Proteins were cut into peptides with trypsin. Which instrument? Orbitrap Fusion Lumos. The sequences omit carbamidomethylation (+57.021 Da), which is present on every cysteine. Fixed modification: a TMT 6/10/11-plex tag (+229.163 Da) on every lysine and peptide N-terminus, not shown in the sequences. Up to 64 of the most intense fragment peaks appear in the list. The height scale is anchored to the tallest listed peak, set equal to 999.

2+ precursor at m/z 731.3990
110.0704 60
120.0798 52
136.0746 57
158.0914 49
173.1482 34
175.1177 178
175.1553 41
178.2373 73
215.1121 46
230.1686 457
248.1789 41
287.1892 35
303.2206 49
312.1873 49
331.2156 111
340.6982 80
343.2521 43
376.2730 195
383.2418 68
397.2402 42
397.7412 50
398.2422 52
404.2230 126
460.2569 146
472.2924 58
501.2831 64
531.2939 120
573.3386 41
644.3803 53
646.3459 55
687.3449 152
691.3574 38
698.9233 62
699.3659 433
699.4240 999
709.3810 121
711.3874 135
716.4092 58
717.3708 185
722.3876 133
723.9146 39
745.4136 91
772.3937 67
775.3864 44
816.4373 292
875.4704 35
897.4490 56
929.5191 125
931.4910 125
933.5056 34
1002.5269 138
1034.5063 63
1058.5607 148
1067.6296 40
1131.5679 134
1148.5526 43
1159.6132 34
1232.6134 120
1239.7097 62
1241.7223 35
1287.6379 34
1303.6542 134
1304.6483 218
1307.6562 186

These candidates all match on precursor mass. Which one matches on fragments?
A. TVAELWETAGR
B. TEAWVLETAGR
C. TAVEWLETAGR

Candidate B, TEAWVLETAGR. b and y ion matches: 7 for A, 15 for B and 9 for C.

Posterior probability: 0.99
Assigned peaks: 175.1177 [y1] | 404.2230 [y4] | 646.3459 [y6] | 745.4136 [y7] | 931.4910 [y8] | 1002.5269 [y9] | 1131.5679 [y10] | 331.2156 [b1] | 460.2569 [b2] | 531.2939 [b3] | 717.3708 [b4] | 816.4373 [b5] | 929.5191 [b6] | 1058.5607 [b7] | 1159.6132 [b8] | 158.0914 [y1-NH3] | 215.1121 [y2-NH3] | 699.3659 [b4-H2O] | 303.2206 [a1] | 722.3876 [p-H2O++] | 230.1686 [intact tag]